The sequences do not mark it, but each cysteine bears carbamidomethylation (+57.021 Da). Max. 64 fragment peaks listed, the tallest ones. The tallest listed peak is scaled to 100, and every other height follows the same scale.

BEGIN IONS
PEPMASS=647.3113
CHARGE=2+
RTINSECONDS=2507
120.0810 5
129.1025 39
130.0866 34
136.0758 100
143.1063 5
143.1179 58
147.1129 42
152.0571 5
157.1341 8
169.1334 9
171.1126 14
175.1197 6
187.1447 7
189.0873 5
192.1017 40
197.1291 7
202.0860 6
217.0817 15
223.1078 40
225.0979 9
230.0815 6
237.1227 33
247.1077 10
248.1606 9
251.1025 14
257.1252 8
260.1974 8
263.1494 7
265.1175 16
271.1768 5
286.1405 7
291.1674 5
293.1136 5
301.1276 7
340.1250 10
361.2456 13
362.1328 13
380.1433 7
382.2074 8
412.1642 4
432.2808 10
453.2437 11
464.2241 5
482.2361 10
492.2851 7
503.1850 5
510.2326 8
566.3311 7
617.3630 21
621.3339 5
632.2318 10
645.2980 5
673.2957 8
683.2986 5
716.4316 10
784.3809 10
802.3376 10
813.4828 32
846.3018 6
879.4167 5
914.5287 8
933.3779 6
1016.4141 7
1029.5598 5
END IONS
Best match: GIDSHYEMTIK
Match probability: 0.99
Explained intensity: 45%
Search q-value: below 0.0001
Source protein: Adenylate cyclase-like protein (PMI2360, B4EW48)
Position in protein: 60-70
Organism: Proteus mirabilis
Neutral mass: 1292.608 Da
Labelled peaks:
136.0758,Imm-Y
143.1179,a2
147.1129,y1
129.1025,y1-18
130.0866,y1-17
171.1126,b2
361.2456,y3
802.3376,b7
340.1250,internal DSH
482.2361,a5
260.1974,y2
510.2326,b5
673.2957,b6
286.1405,b3
1016.4141,b9-18
492.2851,y4
933.3779,b8
621.3339,y5
645.2980,a6
Probably mixed in: YTDTPVGQALTK (2+), giving y2 248.1606, b2 265.1175, b3 380.1433, y4 432.2808, y6 617.3630, y7 716.4316, y8 813.4828, y9 914.5287, y10 1029.5598

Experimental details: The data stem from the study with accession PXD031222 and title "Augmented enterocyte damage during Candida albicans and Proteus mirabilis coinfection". The study covers Candida albicans and Proteus mirabilis HI4320. Sample details: strain: HI4320; medium: KBM cell culture medium; treatment: none (unconditioned medium); time: 5 h. The digestion used trypsin. MS used: Q Exactive HF.